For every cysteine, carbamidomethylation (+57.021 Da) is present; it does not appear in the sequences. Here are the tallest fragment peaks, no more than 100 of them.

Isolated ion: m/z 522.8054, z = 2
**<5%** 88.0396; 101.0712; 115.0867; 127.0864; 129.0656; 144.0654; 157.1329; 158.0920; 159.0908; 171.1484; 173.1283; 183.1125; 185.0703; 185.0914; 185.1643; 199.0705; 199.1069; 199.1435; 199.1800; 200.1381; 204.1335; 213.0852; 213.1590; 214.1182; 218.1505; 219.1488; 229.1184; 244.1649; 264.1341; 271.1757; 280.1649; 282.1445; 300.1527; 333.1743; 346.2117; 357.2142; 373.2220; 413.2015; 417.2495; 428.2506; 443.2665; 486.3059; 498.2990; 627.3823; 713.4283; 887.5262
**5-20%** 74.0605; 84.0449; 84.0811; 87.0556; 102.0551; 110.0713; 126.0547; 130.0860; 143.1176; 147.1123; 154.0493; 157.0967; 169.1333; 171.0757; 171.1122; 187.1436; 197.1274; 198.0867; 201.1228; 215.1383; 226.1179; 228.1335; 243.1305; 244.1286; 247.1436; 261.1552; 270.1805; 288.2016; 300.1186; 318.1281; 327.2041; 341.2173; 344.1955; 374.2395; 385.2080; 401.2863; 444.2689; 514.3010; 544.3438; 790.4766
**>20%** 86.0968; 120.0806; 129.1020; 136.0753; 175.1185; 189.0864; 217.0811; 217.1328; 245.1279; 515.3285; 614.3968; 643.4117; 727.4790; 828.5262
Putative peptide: SETLVNLLR
Match confidence: firm
Alternatives: none in contention
Mods: none
Formula: C45H81N13O15
Mass error: -1.2 ppm
Bonds covered: 7 of 8
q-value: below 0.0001
From protein: Armadillo repeat-containing protein 6 (PTTT1_LOCUS31245, A0A8J9X500)
Precursor neutral mass: 1043.596 Da
Residues the ladder does not order: S1-E2
Ion assignments: 74.0605: immonium T, 84.0449: immonium E-18, 86.0968: immonium L/I, 87.0556: immonium N, 102.0551: immonium E, 158.0920: y1-17, 175.1185: y1, 189.0864: a2, 199.0705: b2-18, 217.0811: b2, 271.1757: y2-17, 288.2016: y2, 300.1186: b3-18, 318.1281: b3, 327.2041: int(LVN), 341.2173: int(NLL), 401.2863: y3, 413.2015: b4-18, 428.2506: int(TLVN), 498.2990: y4-17, 515.3285: y4, 614.3968: y5, 727.4790: y6, 828.5262: y7
Another precursor seems to contribute: GVPFVVALNK (2+), giving 147.1123: y1, 157.0967: b2, 261.1552: y2, 374.2395: y3, 544.3438: y5, 643.4117: y6, 790.4766: y7, 887.5262: y8

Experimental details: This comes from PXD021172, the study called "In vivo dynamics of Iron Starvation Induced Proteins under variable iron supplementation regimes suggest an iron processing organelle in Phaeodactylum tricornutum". Sampled organism(s): Phaeodactylum tricornutum. Sample conditions: material: cells. Cleaved with trypsin. Analysis was carried out on Q Exactive Plus.